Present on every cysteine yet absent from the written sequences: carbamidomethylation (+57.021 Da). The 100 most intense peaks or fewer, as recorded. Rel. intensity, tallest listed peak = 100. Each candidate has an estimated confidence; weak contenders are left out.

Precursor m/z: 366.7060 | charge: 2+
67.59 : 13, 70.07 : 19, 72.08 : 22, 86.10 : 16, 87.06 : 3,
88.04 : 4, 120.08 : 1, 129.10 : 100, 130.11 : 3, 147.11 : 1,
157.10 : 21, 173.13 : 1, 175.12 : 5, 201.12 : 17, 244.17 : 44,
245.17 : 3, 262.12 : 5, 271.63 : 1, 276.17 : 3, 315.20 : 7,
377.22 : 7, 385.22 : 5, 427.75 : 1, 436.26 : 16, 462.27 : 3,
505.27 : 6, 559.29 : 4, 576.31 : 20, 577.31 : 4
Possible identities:
* GVNFAPK - 0.99
Molecular formula: C34H53N9O9; Calculated monoisotopic mass: 731.3966 Da; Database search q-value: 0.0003; Protein: Succinate dehydrogenase flavoprotein subunit (sdhA, Q88FA7); Location: 572-578; Protein's organism: Pseudomonas putida; Neutral mass: 731.397 Da; Residues the ladder does not order: G1-V2
Fragment annotation: Imm-P 70.07, Imm-V 72.08, Imm-N 87.06, Imm-F 120.08, a_2 129.10, a_2 M+1 130.11, y_1 147.11, b_2 157.10, y_2 244.17, y_2 M+1 245.17, NF internal 262.12, y_3 315.20, y_4 462.27, y_5-NH3 559.29, y_5 576.31, y_5 M+1 577.31

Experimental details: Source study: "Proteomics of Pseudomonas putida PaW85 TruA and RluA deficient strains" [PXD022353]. Sample origin: Pseudomonas putida KT2440. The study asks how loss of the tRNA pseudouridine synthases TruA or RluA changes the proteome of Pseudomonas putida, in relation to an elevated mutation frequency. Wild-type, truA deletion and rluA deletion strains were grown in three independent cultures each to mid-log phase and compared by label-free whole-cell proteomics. Sample conditions: strain: PaW85 (KT2440 isogenic); material: whole cells; genotype: truA deletion; medium: M9 glucose + casamino acids; time: mid-log phase. Peptides were generated by digestion with trypsin. Data were collected on LTQ Orbitrap XL.